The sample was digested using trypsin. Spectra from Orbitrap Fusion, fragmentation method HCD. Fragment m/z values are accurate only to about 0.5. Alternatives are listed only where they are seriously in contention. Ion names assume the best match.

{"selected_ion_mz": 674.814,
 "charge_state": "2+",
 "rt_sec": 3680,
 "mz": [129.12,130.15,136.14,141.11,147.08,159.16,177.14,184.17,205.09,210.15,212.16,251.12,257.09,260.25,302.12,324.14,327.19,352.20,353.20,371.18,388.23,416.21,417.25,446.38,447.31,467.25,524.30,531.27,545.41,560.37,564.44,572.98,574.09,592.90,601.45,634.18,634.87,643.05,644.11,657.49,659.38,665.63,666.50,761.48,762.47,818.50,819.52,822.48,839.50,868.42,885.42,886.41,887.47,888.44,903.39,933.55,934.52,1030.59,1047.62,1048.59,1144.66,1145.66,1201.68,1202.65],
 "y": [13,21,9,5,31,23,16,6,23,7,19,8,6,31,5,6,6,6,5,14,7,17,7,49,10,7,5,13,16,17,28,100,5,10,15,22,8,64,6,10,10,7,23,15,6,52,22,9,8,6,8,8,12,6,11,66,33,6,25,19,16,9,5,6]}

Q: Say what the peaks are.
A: 147.08 -> y1, 260.25 -> y2, 446.38 -> y3, 545.41 -> y4, 761.48 -> y6, 818.50 -> y7, 1047.62 -> y9, 524.30 -> y9^2, 1144.66 -> y10, 572.98 -> y10^2, 1201.68 -> y11, 601.45 -> y11^2, 205.09 -> b2, 302.12 -> b3, 531.27 -> b5, 903.39 -> b9, 1202.65 -> b11, 129.12 -> y1-H2O, 130.15 -> y1-NH3, 657.49 -> y5-NH3, 1030.59 -> y9-NH3, 885.42 -> b9-H2O, 177.14 -> a2, 159.16 -> immonium W, 447.31 -> y3 M+1, 762.47 -> y6 M+1, 819.52 -> y7 M+1, 1048.59 -> y9 M+1, 1145.66 -> y10 M+1

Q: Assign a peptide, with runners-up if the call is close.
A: M(+15.99)GPDNGSEVWLK
Estimated confidence: 0.98

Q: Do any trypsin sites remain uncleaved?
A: Zero missed sites.

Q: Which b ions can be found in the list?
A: b2, b3, b5, b9 and b11.

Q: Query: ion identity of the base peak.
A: The m/z 572.98 peak is y10^2, meaning the last 10 residues (PDNGSEVWLK), charge 2+.

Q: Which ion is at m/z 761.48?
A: The ion observed at m/z 761.48 is y6. It represents the last 6 residues (SEVWLK), charge 1+.